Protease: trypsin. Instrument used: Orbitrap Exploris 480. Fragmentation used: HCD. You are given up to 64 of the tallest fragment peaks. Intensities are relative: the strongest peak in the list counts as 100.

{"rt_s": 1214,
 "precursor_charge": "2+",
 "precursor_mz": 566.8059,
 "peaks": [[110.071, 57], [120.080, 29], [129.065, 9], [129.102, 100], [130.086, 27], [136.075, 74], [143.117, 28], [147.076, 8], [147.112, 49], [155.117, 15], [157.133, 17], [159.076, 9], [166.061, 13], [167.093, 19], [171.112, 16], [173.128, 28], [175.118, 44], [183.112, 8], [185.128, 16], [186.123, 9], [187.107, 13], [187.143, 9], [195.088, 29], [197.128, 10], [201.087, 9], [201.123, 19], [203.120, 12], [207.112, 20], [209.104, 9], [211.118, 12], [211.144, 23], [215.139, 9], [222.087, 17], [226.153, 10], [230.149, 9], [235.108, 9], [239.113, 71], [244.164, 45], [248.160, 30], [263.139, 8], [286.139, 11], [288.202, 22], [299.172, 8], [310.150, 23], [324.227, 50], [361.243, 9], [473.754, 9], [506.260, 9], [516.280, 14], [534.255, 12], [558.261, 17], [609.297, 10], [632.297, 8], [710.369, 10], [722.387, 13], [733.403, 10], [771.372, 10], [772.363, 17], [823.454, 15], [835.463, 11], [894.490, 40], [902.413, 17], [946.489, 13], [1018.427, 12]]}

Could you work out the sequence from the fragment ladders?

The precursor's neutral mass is 1131.597 Da, given m/z 566.8059 and charge 2+.

Take water plus a proton (19.018) as the start and read the y series from the C-terminus:
y1 147.112: +128.094 = K
y2 248.160: +101.048 = T
y3 361.243: +113.083 = L/I
y ion 710.369: +349.126 = a gap that may be W + Y (this step gives no order)
y ion 823.454: +113.085 = L/I
y ion 894.490: +71.036 = A
From the final y ion to the whole peptide (MH+): 238.11 = a gap that may be H + T (this step gives no order)

b series, read from the N-terminus, beginning at a proton (1.007):
b2 239.113: +238.106 = a gap that may be H + T (this step gives no order)
b3 310.150: +71.037 = A
b ion 609.297: +299.147 = a gap that may be L/I + W (this step gives no order)
b ion 772.363: +163.066 = Y
Last b ion to whole peptide (MH+, less water): 342.23 = a stretch of undetermined residues

b 609.297 plus y 710.369 differs from the neutral mass plus two protons by 186.05 = a gap that may be A + D, or E + G (this step gives no order)

Together the steps give {238.106}AL{186.05}YLTK, with each open stretch written as its mass. I and L are not distinguished.

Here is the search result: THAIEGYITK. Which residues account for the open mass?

238.106: TH, 238.107 by calculation
186.05: EG, 186.064 by calculation
Its calculated mass is 1131.592 Da, and the precursor gives 1131.597.

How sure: secure, 99%
Fragment ions: 147.11 -> y(1), 248.16 -> y(2), 361.24 -> y(3), 710.37 -> y(6), 823.45 -> y(7), 894.49 -> y(8), 516.28 -> y(9)++, 239.11 -> b(2), 310.15 -> b(3), 609.30 -> b(6), 772.36 -> b(7), 129.10 -> y(1)-H2O, 130.09 -> y(1)-NH3, 230.15 -> y(2)-H2O, 211.12 -> a(2), 110.07 -> immonium H, 136.08 -> immonium Y